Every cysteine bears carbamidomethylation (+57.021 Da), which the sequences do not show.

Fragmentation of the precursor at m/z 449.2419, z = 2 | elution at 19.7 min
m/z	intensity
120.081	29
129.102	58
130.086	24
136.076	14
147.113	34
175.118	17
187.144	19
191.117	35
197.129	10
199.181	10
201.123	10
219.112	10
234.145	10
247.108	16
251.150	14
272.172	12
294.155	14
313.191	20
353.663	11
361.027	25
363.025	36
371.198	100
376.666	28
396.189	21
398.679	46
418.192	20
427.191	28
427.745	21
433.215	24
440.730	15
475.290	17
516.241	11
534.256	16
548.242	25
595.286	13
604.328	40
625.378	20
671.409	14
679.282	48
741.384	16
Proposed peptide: [+43.0058]-IHETNLK (85%)
Precursor mass error: -2.6 ppm; Bond coverage: 4 of 6; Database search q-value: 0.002; Source protein: Aconitate hydratase, mitochondrial (Aco2, Q99KI0); Position in protein: 694-700; Observed mass: 896.469 Da
Assignments:
120.081	29	unassigned
129.102	58	a1
130.086	24	y1-NH3
136.076	14	unassigned
147.113	34	y1
175.118	17	unassigned
187.144	19	unassigned
191.117	35	unassigned
197.129	10	unassigned
199.181	10	unassigned
201.123	10	unassigned
219.112	10	unassigned
234.145	10	unassigned
247.108	16	unassigned
251.150	14	unassigned
272.172	12	unassigned
294.155	14	b2
313.191	20	unassigned
353.663	11	unassigned
361.027	25	unassigned
363.025	36	unassigned
371.198	100	y6^2
376.666	28	unassigned
396.189	21	unassigned
398.679	46	unassigned
418.192	20	unassigned
427.191	28	unassigned
427.745	21	unassigned
433.215	24	unassigned
440.730	15	precursor-NH3^2
475.290	17	y4
516.241	11	unassigned
534.256	16	unassigned
548.242	25	unassigned
595.286	13	unassigned
604.328	40	y5
625.378	20	unassigned
671.409	14	unassigned
679.282	48	unassigned
741.384	16	y6

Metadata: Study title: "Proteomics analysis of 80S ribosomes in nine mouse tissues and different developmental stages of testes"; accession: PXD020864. Source organism: Mus musculus. Experimental condition: material: kidney; time: adult; extract: 80S ribosome (monosome) proteins. Digestion: trypsin. Tandem mass spectra were obtained on Orbitrap Fusion Lumos by means of HCD fragmentation.